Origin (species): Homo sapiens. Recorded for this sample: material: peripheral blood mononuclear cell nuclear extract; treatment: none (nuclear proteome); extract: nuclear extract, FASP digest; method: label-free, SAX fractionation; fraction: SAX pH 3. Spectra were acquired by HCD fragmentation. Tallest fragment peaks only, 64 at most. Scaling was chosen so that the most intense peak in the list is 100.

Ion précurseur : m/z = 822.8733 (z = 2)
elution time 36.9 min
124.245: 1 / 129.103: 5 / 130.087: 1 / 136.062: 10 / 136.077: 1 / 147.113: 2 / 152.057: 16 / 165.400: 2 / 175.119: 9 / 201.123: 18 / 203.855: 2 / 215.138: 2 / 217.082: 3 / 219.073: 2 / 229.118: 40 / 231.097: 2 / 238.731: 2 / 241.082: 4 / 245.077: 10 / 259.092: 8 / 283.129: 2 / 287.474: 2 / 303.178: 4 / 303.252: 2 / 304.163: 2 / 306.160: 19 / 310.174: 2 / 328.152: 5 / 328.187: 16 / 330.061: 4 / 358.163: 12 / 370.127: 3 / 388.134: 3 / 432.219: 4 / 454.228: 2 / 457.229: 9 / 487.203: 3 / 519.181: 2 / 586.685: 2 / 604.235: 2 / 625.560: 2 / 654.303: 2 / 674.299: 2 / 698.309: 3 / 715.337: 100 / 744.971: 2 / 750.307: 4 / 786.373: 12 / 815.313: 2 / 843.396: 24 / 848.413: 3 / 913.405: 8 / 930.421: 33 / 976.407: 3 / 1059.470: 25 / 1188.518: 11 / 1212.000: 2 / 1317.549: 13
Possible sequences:
1) DLVEEESGAPGEEQR (99%)
Formula: C66H105N19O30; Monoisotopic mass: 1643.7275 Da; Error: +2.8 ppm; Source protein: Pre-mRNA-splicing factor ATP-dependent RNA helicase DHX16 (DHX16, O60231); Organism: Homo sapiens; Measured neutral mass: 1643.732 Da; Order not fixed by the main ion series: D1-L2, E6-S7, P10-E12
Peak labels:
y1: 175.12
a2: 201.12
internal ES: 217.08
b2: 229.12
internal EE-CO: 231.10
internal EE-H2O: 241.08
internal EE: 259.09
y2: 303.18
b3-H2O: 310.17
b3: 328.19
internal VEE: 358.16
internal EEE-H2O: 370.13
internal EEE: 388.13
y3: 432.22
b4: 457.23
internal VEEE: 487.20
y6-NH3: 698.31
y6: 715.34
y7: 786.37
y8: 843.40
y9-NH3: 913.41
y10: 1059.47
y11: 1188.52
y12: 1317.55